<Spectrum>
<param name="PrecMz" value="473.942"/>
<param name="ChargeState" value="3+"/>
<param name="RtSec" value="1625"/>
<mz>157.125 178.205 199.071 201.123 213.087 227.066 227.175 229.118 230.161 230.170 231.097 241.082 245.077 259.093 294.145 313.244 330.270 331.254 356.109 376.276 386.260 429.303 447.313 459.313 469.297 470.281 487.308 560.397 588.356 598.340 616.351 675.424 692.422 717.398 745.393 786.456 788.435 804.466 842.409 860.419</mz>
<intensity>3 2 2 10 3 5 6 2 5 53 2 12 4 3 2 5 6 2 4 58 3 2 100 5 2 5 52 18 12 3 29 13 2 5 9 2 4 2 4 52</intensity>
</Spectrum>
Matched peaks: 376.276 is y1; 447.313 is y2; 560.397 is y3; 675.424 is y4; 804.466 is y5; 487.308 is b2; 616.351 is b3; 745.393 is b4; 860.419 is b5; 429.303 is y2-H2O; 786.456 is y5-H2O; 469.297 is b2-H2O; 470.281 is b2-NH3; 598.340 is b3-H2O; 842.409 is b5-H2O; 330.270 is a1; 459.313 is a2; 588.356 is a3; 717.398 is a4; 201.123 is int(DL-CO); 227.066 is int(ED-H2O); 229.118 is int(DL); 231.097 is int(EE-CO); 241.082 is int(EE-H2O); 245.077 is int(ED); 259.093 is int(EE); 230.170 is cleaved tag
Candidate sequences:
* K(tmt)EEEDLAK(tmt) (highly likely)
* (tmt)-KEEEDLAK(tmt) (less likely)
Positional isomers that this scan does not fully resolve.
Modified residues: a TMT 6/10/11-plex tag on K1 and a TMT 6/10/11-plex tag on K8; Calculated monoisotopic mass: 1418.8023 Da; Bond coverage: 6 of 7; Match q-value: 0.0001; Source protein: Signal transducing adapter molecule 1 (Stam, P70297); Location: 171-178; Protein's organism: Mus musculus; Neutral mass: 1418.804 Da

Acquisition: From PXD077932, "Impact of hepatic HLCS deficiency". Sampled organism(s): Mus musculus. Experimental condition: run type: fraction series; material: liver; genotype: Hlcs floxed; time: 24 h fasted; tmt mix: eGFP-injected control and iCre-injected Hlcs liver knockout; fraction: 7. The proteins were cleaved with trypsin. Spectra were recorded on Orbitrap Fusion Lumos using HCD fragmentation.